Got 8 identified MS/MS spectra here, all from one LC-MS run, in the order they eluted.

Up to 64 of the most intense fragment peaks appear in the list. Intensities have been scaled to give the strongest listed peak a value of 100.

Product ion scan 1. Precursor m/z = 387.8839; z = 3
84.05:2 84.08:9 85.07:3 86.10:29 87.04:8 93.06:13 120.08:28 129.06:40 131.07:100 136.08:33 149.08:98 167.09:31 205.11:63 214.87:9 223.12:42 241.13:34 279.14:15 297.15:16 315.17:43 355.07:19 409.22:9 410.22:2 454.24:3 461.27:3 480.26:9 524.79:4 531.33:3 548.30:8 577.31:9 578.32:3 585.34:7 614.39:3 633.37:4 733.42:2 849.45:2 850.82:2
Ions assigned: y(3) at 409.22; y(4) at 480.26; y(5) at 577.31; y(9)^2 at 524.79; b(5) at 585.34; L/I immonium at 86.10; F immonium at 120.08
Call: IDRVTPAFSR
Reliability: strong, 90%
Calculated monoisotopic mass: 1160.6302 Da
Precursor error: -0.3 ppm
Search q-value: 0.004
Taxon: Plasmodium falciparum

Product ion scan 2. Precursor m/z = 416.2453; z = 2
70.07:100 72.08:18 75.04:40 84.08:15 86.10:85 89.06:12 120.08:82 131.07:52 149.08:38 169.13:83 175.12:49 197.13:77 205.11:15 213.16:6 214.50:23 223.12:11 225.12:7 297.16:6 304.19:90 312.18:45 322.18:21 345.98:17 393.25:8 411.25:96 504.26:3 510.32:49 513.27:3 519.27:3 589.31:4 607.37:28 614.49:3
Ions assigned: y(1) at 175.12; y(2) at 312.18; y(3) at 411.25; y(4) at 510.32; y(5) at 607.37; y(5)^2 at 304.19; b(2) at 225.12; b(3) at 322.18; a(2) at 197.13; P immonium at 70.07; V immonium at 72.08; L/I immonium at 86.10
Call: (pyro)-QLPVVHR
Reliability: very strong, 99%
Calculated monoisotopic mass: 830.4763 Da
Precursor error: -0.3 ppm
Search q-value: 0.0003
Taxon: Plasmodium falciparum

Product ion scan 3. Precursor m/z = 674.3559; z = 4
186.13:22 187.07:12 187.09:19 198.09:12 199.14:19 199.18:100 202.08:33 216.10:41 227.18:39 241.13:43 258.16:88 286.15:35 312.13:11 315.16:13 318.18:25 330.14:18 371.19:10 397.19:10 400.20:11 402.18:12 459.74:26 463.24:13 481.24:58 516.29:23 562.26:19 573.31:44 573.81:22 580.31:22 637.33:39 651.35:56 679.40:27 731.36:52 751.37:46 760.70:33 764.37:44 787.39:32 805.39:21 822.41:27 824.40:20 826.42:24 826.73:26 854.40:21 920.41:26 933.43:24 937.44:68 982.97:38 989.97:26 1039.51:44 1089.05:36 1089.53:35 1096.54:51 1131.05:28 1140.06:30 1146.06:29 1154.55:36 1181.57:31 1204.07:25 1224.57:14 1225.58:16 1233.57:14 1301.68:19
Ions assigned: y(3) at 318.18; y(4) at 481.24; y(5) at 580.31; y(6) at 637.33; y(7) at 751.37; y(8) at 822.41; y(9) at 937.44; y(12) at 1224.57; b(2) at 227.18; y(2)-18 at 186.13; y(4)-18 at 463.24; y(8)-17 at 805.39; y(9)-17 at 920.41; a(2) at 199.18; int(NVGM) at 402.18; y(12) M+1 at 1225.58
Call: LIPAKEHGAVQINVGMVDANGVYNGK
Reliability: strong, 90%
Calculated monoisotopic mass: 2693.3959 Da
Precursor error: -0.5 ppm
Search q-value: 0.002
Taxon: Plasmodium falciparum

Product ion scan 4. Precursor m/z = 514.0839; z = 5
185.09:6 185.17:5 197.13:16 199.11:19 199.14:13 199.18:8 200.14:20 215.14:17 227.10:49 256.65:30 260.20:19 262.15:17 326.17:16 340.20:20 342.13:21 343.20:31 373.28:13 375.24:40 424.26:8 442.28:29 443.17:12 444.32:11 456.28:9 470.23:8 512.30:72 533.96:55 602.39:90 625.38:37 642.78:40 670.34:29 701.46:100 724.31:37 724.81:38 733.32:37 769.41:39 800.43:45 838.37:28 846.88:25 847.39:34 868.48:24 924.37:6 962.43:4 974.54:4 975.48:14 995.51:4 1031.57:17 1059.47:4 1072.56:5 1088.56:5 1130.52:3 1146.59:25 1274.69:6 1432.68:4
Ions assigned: y(2) at 262.15; y(3) at 375.24; y(4) at 512.30; y(4)^2 at 256.65; y(5) at 625.38; y(8) at 974.54; y(9) at 1031.57; y(10) at 1146.59; y(11) at 1274.69; y(14)^2 at 800.43; y(14)^3 at 533.96; b(2) at 199.14; b(7) at 769.41; b(8) at 868.48; b(6)-17^2 at 326.17; int(PDE) at 342.13; int(VKD) at 343.20; int(KPDE) at 470.23
Call: VVKPDETVVPEVKDGYSVIHLSR
Reliability: very strong, 99%
Calculated monoisotopic mass: 2565.3803 Da
Precursor error: +1.1 ppm
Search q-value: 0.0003
Taxon: Plasmodium falciparum

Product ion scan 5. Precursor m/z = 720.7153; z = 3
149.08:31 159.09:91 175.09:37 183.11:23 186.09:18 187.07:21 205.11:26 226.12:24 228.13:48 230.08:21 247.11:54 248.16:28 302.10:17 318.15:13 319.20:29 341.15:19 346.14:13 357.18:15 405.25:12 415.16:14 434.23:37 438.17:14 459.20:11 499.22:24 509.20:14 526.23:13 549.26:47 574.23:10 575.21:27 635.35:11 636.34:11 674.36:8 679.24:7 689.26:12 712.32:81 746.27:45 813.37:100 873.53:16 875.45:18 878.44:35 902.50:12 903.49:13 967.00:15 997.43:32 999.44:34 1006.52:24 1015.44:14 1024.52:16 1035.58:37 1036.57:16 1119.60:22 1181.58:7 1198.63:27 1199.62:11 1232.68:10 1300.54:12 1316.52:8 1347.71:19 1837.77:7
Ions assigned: y(5) at 635.35; y(7) at 878.44; y(8) at 1006.52; y(9) at 1119.60; y(10) at 1232.68; y(11) at 1347.71; y(11)^2 at 674.36; y(15)^2 at 902.50; y(16)^2 at 967.00; b(2) at 228.13; b(3) at 357.18
Call: INETQNIDILKNEFNNIK
Reliability: strong, 90%
Calculated monoisotopic mass: 2159.1222 Da
Precursor error: +0.8 ppm
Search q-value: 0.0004

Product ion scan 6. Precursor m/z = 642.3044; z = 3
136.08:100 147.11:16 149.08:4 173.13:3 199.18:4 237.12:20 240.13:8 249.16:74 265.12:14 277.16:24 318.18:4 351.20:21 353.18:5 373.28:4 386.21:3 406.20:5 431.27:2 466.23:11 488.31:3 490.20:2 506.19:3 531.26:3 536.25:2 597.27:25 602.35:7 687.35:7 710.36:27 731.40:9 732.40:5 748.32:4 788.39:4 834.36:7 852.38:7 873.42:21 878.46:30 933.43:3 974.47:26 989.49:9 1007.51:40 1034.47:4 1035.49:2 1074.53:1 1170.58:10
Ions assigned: y(1) at 147.11; y(3) at 351.20; y(4) at 466.23; y(5) at 597.27; y(6) at 710.36; y(7) at 873.42; y(8) at 974.47; b(3) at 386.21; b(7) at 852.38; y(2)-17 at 277.16; b(2)-18 at 240.13; b(4)-18 at 531.26; b(6)-17 at 748.32; b(7)-18 at 834.36; b(8)-18 at 933.43; int(YT-28) at 237.12; int(YT) at 265.12; Y immonium at 136.08
Call: EKQYTDSVTYLMDGFK
Reliability: very strong, 99%
Calculated monoisotopic mass: 1923.8924 Da
Precursor error: -0.5 ppm
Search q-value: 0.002
Taxon: Plasmodium falciparum
Probable second peptide in the scan: LYEFENDLLK/2 at m/z 642.33, with y(3) at 373.28; b(3) at 406.20; y(4) at 488.31; y(5) at 602.35; y(7) at 878.46; y(8) at 1007.51; y(9) at 1170.58

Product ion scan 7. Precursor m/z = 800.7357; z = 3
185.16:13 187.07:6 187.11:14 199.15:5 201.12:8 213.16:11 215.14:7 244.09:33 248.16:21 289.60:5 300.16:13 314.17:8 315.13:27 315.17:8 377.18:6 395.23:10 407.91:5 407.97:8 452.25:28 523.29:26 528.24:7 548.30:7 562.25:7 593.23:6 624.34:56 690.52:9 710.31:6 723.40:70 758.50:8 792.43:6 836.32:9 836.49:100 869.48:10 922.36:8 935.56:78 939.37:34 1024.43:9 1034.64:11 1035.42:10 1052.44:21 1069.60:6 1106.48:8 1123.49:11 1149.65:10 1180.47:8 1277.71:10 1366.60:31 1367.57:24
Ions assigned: y(2) at 248.16; y(3) at 395.23; y(4) at 452.25; y(5) at 523.29; y(6) at 624.34; y(7) at 723.40; y(8) at 836.49; y(9) at 935.56; y(11) at 1149.65; y(13) at 1277.71; b(2) at 187.11; b(9) at 939.37; b(11) at 1123.49; b(6)-18 at 528.24; b(10)-17 at 1035.42; int(VI-28) at 185.16; int(AD) at 187.07; int(VV) at 199.15; int(VT) at 201.12; int(VI) at 213.16; int(GAD) at 244.09; int(DLA) at 300.16; int(DVV) at 314.17; int(AGAD) at 315.13; int(TAGF) at 377.18
Call: VSGSNTYDDLAGADVVIVTAGFTK
Reliability: very strong, 99%
Calculated monoisotopic mass: 2399.1856 Da
Precursor error: -0.2 ppm
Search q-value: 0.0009
Taxon: Plasmodium falciparum

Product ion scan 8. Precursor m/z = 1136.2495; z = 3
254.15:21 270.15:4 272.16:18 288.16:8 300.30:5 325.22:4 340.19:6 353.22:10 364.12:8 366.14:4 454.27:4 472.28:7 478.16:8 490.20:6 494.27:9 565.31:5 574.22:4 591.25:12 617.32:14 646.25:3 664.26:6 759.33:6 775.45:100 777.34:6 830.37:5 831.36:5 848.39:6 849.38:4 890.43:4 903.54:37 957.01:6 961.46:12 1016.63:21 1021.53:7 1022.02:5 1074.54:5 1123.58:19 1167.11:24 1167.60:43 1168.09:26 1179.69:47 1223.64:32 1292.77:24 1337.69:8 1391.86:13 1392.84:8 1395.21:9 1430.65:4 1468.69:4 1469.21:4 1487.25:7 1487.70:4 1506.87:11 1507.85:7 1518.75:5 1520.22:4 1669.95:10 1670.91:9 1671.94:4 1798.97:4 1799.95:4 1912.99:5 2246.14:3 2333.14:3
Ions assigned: y(4) at 494.27; y(5) at 565.31; y(7) at 775.45; y(8) at 903.54; y(9) at 1016.63; y(10) at 1179.69; y(11) at 1292.77; y(12) at 1391.86; y(13) at 1506.87; y(14) at 1669.95; y(15) at 1798.97; y(16) at 1912.99; y(16)^2 at 957.01; y(17)^2 at 1021.53; y(19) at 2246.14; y(19)^2 at 1123.58; y(20)^2 at 1167.11; y(21)^2 at 1223.64; y(26)^2 at 1518.75; b(3) at 272.16; b(5) at 472.28; b(8) at 848.39; b(9) at 961.46; b(10) at 1074.54; b(3)-18 at 254.15; b(4)-18 at 353.22; b(5)-18 at 454.27; b(8)-18 at 830.37; b(8)-17 at 831.36; int(SVT-18) at 270.15; int(SVT) at 288.16; int(TM(ox)D) at 364.12; int(TM(ox)DN) at 478.16; int(M(ox)DNI) at 490.20
Call: AISVTM(ox)DNILSGFENEYDVIYLKPLAGVYR
Reliability: very strong, 99%
Calculated monoisotopic mass: 3405.7166 Da
Precursor error: +2.9 ppm
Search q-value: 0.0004
Taxon: Plasmodium falciparum

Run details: Source species: Plasmodium falciparum 3D7. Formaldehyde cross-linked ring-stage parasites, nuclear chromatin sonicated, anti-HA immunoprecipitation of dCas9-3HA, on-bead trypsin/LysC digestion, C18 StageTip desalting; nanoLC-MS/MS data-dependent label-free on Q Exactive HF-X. Sample conditions: strain: 3D7. Digestion enzyme: trypsin. The mass spectrometer used was Q Exactive HF-X, with HCD as the fragmentation method.